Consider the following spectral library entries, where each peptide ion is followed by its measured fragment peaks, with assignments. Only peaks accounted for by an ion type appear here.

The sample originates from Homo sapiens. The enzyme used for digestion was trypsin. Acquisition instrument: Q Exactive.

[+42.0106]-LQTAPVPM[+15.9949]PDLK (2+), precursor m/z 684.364
101.072	28	imm(Q)
128.107	14	a1
129.103	6	y1-18
130.087	5	y1-17
147.113	5	y1
156.102	25	b1
169.134	6	int. PV-28
185.093	3	int. PD-28
197.129	6	int. PV
212.103	49	int. QT-18
213.087	3	int. PD
230.114	4	int. QT
245.096	18	int. PM[+15.9949]
256.168	3	a2
260.197	10	y2
283.141	8	int. QTA-18
284.161	34	b2
301.151	2	int. QTA
326.173	5	int. PDL
357.215	4	a3
367.198	100	b3-18
385.209	20	b3
438.236	33	b4-18
441.218	6	int. PVPM[+15.9949]
457.177	8	int. PM[+15.9949]PD
472.277	29	y4
570.258	6	int. PM[+15.9949]PDL
634.356	3	b6-18
652.369	45	b6
698.358	3	y6-18
716.365	65	y6
815.428	3	y7
848.491	33	y8-64
912.488	50	y8
919.523	8	y9-64
1084.564	3	y10
Match confidence: 0.85

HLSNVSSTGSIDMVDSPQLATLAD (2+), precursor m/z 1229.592
101.072	11	imm(Q)
110.072	24	imm(H)
173.091	9	int. AT
185.128	22	int. LA
187.144	30	int. TL-28
205.082	23	y2
215.139	30	int. TL
223.155	10	a2
226.119	100	int. PQ
242.152	9	int. QL
251.150	39	b2
268.166	38	int. LAT-18
286.177	29	int. LAT
313.151	20	int. SPQ
318.167	10	y3
339.202	48	int. PQL
357.213	16	int. ATLA
410.241	30	int. PQLA
419.213	20	y4
428.178	9	int. DSPQ
452.228	14	b4
523.303	13	a5
551.293	61	b5
620.320	13	b6-18
638.330	20	b6
725.355	21	b7
808.397	25	b8-18
826.412	24	b8
828.445	38	y8
883.428	14	b9
919.430	15	b18-18^2+
928.420	20	b18^2+
952.437	11	b10-18
970.453	26	b10
984.972	18	b19^2+
1065.521	22	b11-18
1083.538	52	b11
1198.567	40	b12
1329.607	40	b13
1428.689	87	b14
1543.708	58	b15
1612.724	16	b16-18
1630.739	94	b16
2039.945	13	b20
Match confidence: 0.99